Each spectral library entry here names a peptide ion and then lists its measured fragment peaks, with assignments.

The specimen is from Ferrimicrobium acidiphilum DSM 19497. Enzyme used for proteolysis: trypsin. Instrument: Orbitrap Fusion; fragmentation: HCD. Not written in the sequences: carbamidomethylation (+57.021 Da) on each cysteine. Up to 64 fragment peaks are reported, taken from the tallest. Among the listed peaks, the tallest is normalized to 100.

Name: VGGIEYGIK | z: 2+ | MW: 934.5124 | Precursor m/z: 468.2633
836.452=100.0 = y8
779.430=30.2 = y7
609.325=16.5 = y5
480.281=13.6 = y4
157.097=11.9 = b2
317.218=10.2 = y3
129.102=7.6 = a2
173.390=5.6
577.262=5.4
143.117=5.0 = internal-GI-CO
299.207=4.4 = y3-H2O
214.118=4.2 = b3
147.113=3.9 = y1
520.241=3.5
690.347=3.4
136.075=3.2 = Y immonium
662.345=3.0
350.135=2.7 = internal-EYG
260.198=2.6 = y2
549.265=2.6
357.178=2.6 = internal-GGIE
591.310=2.5 = y5-H2O
171.112=2.3 = internal-GI
447.037=2.2
492.249=2.1
753.352=2.1
652.319=2.0
672.335=1.8
722.412=1.7 = y6
377.189=1.6
435.223=1.6
130.086=1.5 = y1-NH3
228.135=1.4 = internal-GGI
175.121=1.3
383.215=1.3
474.245=1.3
151.308=1.2
103.898=1.1
213.283=1.1
120.080=1.0
END
ID confidence: 0.99

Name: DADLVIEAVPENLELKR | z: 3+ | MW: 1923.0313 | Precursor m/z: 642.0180
998.567=100.0 = y8
173.401=44.9
705.903=38.6 = y12 2+
302.099=33.2 = b3
499.786=31.2 = y8 2+
415.184=23.0 = b4
314.172=19.1 = internal-IEA
173.382=17.4
755.939=16.2 = y13 2+ 13C
159.076=13.8 = a2
755.433=13.7 = y13 2+
514.254=13.5 = b5
869.988=13.3
187.071=12.7 = b2
549.321=12.7 = y9 2+
649.365=12.6 = y11 2+
413.243=12.3 = internal-VIEA
584.838=10.9 = y10 2+
187.145=10.6
855.933=9.4
549.829=7.9
970.500=7.7
328.189=7.6 = internal-DLV
385.247=7.2
243.135=6.8 = internal-IE
1097.642=6.7 = y9
213.163=6.6 = internal-LV
1168.673=6.6 = y10
869.489=6.3 = y15 2+
1297.712=6.1 = y11
387.190=6.0 = a4
772.482=5.8 = y6
650.356=5.7
773.656=5.7
489.763=5.5
512.312=5.3
158.868=5.2
315.185=5.0
181.819=4.1
END
ID confidence: 0.99

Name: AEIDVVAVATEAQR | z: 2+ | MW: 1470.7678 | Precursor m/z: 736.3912
845.449=100.0 = y8
944.516=93.4 = y9
675.342=60.5 = y6
774.411=49.5 = y7
528.267=28.9 = b5
1158.613=27.2 = y11
604.306=24.3 = y5
429.198=20.2 = b4
201.086=19.4 = b2
698.372=15.7 = b7
1043.586=13.9 = y10
627.336=13.2 = b6
415.182=10.2
500.270=9.7 = a5
374.214=8.8 = y3
314.171=8.1 = b3
1271.692=7.6 = y12
173.403=7.5
514.250=7.3
503.257=7.3 = y4
599.312=7.0
585.289=6.0
328.186=5.5 = internal-IDV
797.440=5.0 = b8
173.384=5.0
385.207=4.6 = internal-DVVA
510.255=4.1 = b5-H2O
173.092=4.1 = a2
769.420=4.0
483.246=3.5
926.509=3.5 = y9-H2O
498.292=3.1
684.356=3.1
303.178=2.9 = y2
582.308=2.7
229.119=2.7 = internal-ID
1272.722=2.6
827.434=2.5 = y8-H2O
175.119=2.5 = y1
868.487=2.4
657.329=2.3 = y6-H2O
340.151=2.3 = internal-EID-H2O
300.155=2.2
609.325=2.1 = b6-H2O
653.350=2.0
427.251=2.0
457.226=2.0 = internal-EIDV
484.278=2.0
675.208=1.8
286.141=1.8
413.240=1.8
680.362=1.8 = b7-H2O
358.162=1.8 = internal-EID
927.492=1.7 = y9-NH3
482.261=1.6
774.248=1.6
399.219=1.6
569.324=1.5
645.304=1.5
470.253=1.5
215.102=1.5 = internal-DV
770.442=1.4
670.372=1.4
555.319=1.4
END
ID confidence: 0.99

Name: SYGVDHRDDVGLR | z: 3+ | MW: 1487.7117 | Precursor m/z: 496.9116
619.817=100.0 = y11 2+
223.108=54.8 = a2
484.258=39.9 = y8 2+
444.294=11.9 = y4
541.772=10.5 = y9 2+
467.902=8.0 = y12 3+
701.349=8.0 = y12 2+
591.306=7.7 = y10 2+
611.309=7.7 = y11-NH3 2+
795.339=7.4
251.103=6.3 = b2
610.811=6.0 = y11-H2O 2+
413.882=6.0 = y11 3+ 13C
413.547=5.7 = y11 3+
173.399=4.9
136.076=4.5 = Y immonium
308.125=4.4 = b3
490.911=3.2 = parent-H2O 3+
524.224=2.8 = internal-DHRD
178.086=2.2
415.728=2.0 = y7 2+
175.119=1.9 = y1
559.319=1.8 = y5
602.796=1.8
674.346=1.7 = y6
479.564=1.7
589.798=1.7
602.298=1.5
462.229=1.4
680.316=1.4
523.222=1.3 = b9 2+
484.338=1.3
173.381=1.2
475.747=1.2 = y8-NH3 2+
479.226=1.2
958.405=1.1
533.254=1.0 = y9-NH3 2+
END
ID confidence: 0.99

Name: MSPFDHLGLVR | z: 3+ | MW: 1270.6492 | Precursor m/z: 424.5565
173.396=100.0
527.297=50.2 = y9 2+
444.296=37.9 = y4
570.815=30.2 = y10 2+
351.868=25.5 = y9 3+
557.378=24.0 = y5
694.442=23.9 = y6
191.085=21.1 = a2
478.772=20.9 = y8 2+
603.324=18.8
347.725=17.9 = y6 2+
809.467=17.5 = y7
146.064=16.2
528.309=15.8
219.080=14.8 = b2
217.135=13.6
497.214=12.3 = internal-PFDH
734.371=10.6
175.119=10.5 = y1
534.534=9.6
908.230=9.4
324.346=8.6
143.372=6.7
139.524=6.6
END
ID confidence: 0.99

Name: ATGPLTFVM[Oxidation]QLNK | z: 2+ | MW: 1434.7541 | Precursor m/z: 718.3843
996.524=100.0 = y8
895.474=70.9 = y7
173.404=49.2
173.385=44.2
748.401=32.1 = y6
932.530=29.6
603.833=28.9 = y10 2+
1109.602=25.0 = y9
649.336=22.9 = y5
341.220=19.0
594.825=17.7 = y10-H2O 2+
261.156=17.6 = y2
155.081=15.9 = b2-H2O
831.480=14.5 = y7-CH4SO
684.412=14.1
924.677=13.6
1263.692=13.2 = y11
523.298=12.0
279.133=10.3
237.188=10.2
341.496=10.1
470.266=10.0
210.399=9.4
131.946=9.0
131.713=8.3
163.634=8.2
128.073=7.4
END
ID confidence: 0.99